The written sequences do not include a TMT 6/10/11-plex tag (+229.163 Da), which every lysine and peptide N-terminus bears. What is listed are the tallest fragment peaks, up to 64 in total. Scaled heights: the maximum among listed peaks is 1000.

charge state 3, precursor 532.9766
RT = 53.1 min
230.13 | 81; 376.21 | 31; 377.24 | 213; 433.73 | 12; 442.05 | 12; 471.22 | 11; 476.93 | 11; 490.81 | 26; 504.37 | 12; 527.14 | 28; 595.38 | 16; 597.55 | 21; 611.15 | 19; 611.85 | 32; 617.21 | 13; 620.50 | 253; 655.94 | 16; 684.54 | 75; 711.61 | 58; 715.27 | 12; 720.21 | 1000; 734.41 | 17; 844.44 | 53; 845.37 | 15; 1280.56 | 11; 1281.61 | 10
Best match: no confident match
Observed mass: 1595.908 Da

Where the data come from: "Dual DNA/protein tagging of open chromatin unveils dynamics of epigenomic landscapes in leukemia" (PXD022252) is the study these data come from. Species of origin: Homo sapiens. Conditions of this sample: material: nuclear lysate; extract: streptavidin enrichment of biotin-tagged chromatin proteins. The proteins underwent trypsin digestion. These are CID spectra acquired on LTQ Orbitrap. Expect fragment mass errors of up to 0.5 m/z.